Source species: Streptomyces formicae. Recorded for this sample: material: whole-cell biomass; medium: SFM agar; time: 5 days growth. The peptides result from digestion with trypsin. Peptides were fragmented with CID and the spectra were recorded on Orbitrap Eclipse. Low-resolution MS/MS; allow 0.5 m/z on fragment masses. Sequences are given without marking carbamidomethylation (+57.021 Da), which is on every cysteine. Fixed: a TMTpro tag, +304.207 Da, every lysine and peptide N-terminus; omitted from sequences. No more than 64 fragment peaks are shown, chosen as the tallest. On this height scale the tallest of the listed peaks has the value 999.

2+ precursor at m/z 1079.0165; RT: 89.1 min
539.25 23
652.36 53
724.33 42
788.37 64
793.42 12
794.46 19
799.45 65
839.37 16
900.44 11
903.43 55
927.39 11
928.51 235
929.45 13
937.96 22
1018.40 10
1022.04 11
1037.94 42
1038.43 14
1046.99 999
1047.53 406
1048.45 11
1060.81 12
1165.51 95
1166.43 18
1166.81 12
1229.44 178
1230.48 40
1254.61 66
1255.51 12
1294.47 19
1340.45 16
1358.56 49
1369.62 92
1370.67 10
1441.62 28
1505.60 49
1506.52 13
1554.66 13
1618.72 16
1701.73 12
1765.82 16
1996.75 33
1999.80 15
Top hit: SFLFEPGGDDFYGVM[Oxidation]R [0.99]
Theoretical neutral mass: 2156.0209 Da | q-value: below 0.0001 | Protein: Dolichol-phosphate mannosyltransferase in lipid-linked oligosaccharide synthesis cluster (KY5_0150c, A0A291Q0Y8) | Protein positions: 153-168 | Neutral mass: 2156.018 Da | Order taken from the database: S1-F2, P6-D9, F11-R16
Matched peaks:
- 539.25: b2
- 652.36: b3
- 788.37: y6
- 799.45: b4
- 903.43: y7
- 928.51: b5
- 929.45: b5 isotope
- 1229.44: y11
- 1230.48: y11 isotope
- 1254.61: b9
- 1255.51: b9 isotope
- 1358.56: y12
- 1369.62: b10
- 1370.67: b10 isotope
- 1505.60: y13
- 1506.52: y13 isotope